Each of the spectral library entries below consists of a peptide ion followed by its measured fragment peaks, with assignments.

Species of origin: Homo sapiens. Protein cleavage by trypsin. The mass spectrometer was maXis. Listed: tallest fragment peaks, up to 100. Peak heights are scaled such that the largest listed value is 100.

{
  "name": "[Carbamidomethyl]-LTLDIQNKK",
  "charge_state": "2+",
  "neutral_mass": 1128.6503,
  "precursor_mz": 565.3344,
  "ms2": [[197.131,5],[206.165,5],[244.163,9,"a2"],[282.176,7],[301.128,5],[322.179,7],[335.205,5],[346.174,4],[356.217,5],[359.696,9],[361.217,5],[367.231,9,"b3-H2O"],[371.189,10],[389.247,17,"y3"],[401.232,7],[407.228,7],[416.734,4],[419.256,8],[429.752,6,"y7(2+)"],[434.165,5],[435.760,6],[443.246,5],[451.746,5],[452.243,7],[453.350,10],[459.193,6],[471.260,5],[472.777,12],[477.322,6],[500.277,26,"b4"],[503.322,8],[505.213,6],[516.317,23],[519.279,13],[531.319,53],[540.326,39],[556.308,11],[567.279,9],[570.294,7],[572.288,7],[583.282,10],[584.300,16],[588.911,5],[595.322,7],[602.345,7],[609.362,7],[625.361,8],[630.395,26,"y5"],[644.292,6],[648.330,6],[659.356,6],[673.852,7],[675.373,6],[695.382,6],[706.352,5],[709.407,6],[720.377,5],[724.402,12,"b6-NH3"],[725.476,7],[730.390,6],[732.386,11],[742.411,8],[745.420,43,"y6"],[756.418,7],[764.427,5],[771.530,5],[773.423,14],[774.336,8],[777.395,8],[794.402,5],[797.461,9],[803.354,4],[831.468,27],[841.468,13,"y7-NH3"],[853.452,4],[858.499,93,"y7"],[871.428,4],[871.529,10],[885.466,6],[891.494,5],[902.496,34],[909.488,13],[928.454,5],[933.529,5],[941.573,9],[943.538,5],[956.483,5],[959.558,46,"y8"],[962.551,6],[969.564,4],[997.584,15],[1007.550,25],[1015.585,39],[1037.549,6],[1049.630,51],[1053.802,6],[1059.611,9],[1066.612,16],[1128.657,100],[1130.659,29]]
}
ID confidence: fairly confident, 85%